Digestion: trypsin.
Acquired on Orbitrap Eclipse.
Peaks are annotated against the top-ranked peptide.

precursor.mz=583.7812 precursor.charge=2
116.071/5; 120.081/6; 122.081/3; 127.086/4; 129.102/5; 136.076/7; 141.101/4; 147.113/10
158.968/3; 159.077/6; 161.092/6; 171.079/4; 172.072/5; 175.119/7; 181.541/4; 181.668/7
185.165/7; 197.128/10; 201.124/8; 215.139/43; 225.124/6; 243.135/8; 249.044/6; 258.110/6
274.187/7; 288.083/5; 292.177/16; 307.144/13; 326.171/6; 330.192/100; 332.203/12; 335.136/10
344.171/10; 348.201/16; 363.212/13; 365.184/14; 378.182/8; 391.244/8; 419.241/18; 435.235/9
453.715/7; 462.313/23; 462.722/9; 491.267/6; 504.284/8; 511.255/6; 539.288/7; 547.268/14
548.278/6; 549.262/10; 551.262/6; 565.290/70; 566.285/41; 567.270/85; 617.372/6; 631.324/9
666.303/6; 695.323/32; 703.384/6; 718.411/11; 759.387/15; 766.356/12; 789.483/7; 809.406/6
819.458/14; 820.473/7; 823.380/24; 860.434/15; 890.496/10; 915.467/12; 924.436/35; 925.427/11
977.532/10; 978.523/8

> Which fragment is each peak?
129.102	y1-H2O
147.113	y1
215.139	a2
225.124	b2-H2O
243.135	b2
307.144	y2
326.171	b3-H2O
378.182	y3
453.715	y9-H2O++
462.722	y9++
491.267	y4
511.255	b6-H2O
631.324	y6-CH4SO
695.323	y6
759.387	y8-CH4SO
766.356	y7
823.380	y8
860.434	b9
924.436	y9

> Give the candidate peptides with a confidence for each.
ELTGAGM(+15.99)LAC(+57.02)K, almost certain

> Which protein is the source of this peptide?
Elongation factor Ts (tsf, P9WNM1), residues 14 to 24.